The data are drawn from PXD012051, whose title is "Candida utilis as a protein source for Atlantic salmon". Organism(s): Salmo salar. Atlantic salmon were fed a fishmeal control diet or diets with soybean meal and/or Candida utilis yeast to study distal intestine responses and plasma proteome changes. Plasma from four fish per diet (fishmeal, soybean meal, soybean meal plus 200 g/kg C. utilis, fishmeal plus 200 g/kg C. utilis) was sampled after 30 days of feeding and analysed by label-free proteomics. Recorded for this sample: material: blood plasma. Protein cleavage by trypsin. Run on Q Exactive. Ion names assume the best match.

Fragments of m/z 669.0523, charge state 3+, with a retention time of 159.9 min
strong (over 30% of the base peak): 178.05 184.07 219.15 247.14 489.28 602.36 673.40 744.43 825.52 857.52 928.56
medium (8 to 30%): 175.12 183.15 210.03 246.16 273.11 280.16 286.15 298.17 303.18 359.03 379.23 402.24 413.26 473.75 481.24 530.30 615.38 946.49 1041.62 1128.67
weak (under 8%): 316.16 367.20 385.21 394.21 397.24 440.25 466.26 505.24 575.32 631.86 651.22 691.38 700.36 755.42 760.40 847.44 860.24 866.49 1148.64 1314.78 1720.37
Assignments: 175.12 -> y1 +R, 246.16 -> y2 +A, 303.18 -> y3 +G, 402.24 -> y4 +V, 489.28 -> y5 +S, 602.36 -> y6 +L, 673.40 -> y7 +A, 744.43 -> y8 +A, 857.52 -> y9 +L, 928.56 -> y10 +A, 1128.67 -> y12 +SL, 1314.78 -> y14 +SV, 247.14 -> b2 +VF, 394.21 -> b3 +F, 481.24 -> b4 +S, 691.38 -> b6 +PL, 1148.64 -> b11, 286.15 -> y3-17, 385.21 -> y4-17, 760.40 -> b7-18, 946.49 -> b9-18, 219.15 -> a2, 280.16 -> int. SPL-18, 298.17 -> int. SPL, 397.24 -> int. PLSV
Proposed sequence: VFFSPLSVSLALAALSVGAR (confidence 0.99)
Elemental formula: C94H153N23O25
Bonds covered: 15 of 19
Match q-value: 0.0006
Protein match: Thyroxine-binding globulin (LOC106580072, A0A1S3NL72)
Taxon: Salmo salar
Specificity: one end was not made by the enzyme